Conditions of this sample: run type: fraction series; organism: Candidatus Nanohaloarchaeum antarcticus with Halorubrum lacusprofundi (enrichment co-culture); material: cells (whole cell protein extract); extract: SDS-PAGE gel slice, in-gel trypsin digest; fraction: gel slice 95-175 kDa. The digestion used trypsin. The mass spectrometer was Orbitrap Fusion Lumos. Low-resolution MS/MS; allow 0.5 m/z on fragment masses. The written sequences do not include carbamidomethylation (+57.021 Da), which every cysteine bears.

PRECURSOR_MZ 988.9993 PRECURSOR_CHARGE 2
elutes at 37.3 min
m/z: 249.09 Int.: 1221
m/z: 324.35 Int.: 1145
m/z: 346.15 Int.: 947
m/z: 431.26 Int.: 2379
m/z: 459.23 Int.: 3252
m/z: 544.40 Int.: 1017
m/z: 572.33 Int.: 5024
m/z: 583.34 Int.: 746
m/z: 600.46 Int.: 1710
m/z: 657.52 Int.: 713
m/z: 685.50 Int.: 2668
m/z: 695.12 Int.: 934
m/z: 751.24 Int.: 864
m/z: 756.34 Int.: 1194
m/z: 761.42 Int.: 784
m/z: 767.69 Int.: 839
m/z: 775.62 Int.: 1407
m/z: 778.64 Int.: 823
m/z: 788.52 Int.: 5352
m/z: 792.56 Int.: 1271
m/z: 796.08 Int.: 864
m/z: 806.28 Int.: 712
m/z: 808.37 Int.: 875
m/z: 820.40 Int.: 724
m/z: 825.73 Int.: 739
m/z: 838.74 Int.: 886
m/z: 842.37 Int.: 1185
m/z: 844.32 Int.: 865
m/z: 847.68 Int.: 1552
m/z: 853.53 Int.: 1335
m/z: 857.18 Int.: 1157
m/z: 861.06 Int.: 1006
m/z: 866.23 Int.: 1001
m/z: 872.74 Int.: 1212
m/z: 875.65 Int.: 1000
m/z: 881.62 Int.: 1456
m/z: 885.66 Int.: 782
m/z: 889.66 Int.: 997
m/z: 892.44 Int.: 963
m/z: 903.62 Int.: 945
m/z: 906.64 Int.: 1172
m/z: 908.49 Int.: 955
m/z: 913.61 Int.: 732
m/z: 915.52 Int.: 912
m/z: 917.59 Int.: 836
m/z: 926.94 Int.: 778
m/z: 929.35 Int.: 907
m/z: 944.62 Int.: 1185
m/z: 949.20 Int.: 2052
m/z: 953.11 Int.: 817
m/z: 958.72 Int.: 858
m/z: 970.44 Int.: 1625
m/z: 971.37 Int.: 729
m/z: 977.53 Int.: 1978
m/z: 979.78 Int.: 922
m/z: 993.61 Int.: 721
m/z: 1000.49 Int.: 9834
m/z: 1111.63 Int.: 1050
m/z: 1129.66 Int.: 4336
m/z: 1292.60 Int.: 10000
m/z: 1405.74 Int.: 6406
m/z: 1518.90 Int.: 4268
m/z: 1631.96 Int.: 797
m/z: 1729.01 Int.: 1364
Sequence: [Gln->pyro-Glu]-QHPILLYEPDGMPGTLGR [99%]
Elemental formula: C89H137N23O26S
Mass error: +0.7 ppm
Explained intensity: 62%
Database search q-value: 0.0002
Precursor neutral mass: 1975.984 Da
Order not fixed by the main ion series: Q1-H2, G11-M12, P13-R18
Ions assigned: 600.46 (y6), 788.52 (y8), 903.62 (y9), 1000.49 (y10), 1129.66 (y11), 1292.60 (y12), 1405.74 (y13), 1518.90 (y14), 1631.96 (y15), 1729.01 (y16), 249.09 (b2), 346.15 (b3), 459.23 (b4), 572.33 (b5), 685.50 (b6), 977.53 (b8), 583.34 (y6-NH3), 885.66 (y9-H2O), 1111.63 (y11-H2O), 431.26 (a4), 544.40 (a5), 657.52 (a6), 820.40 (a7)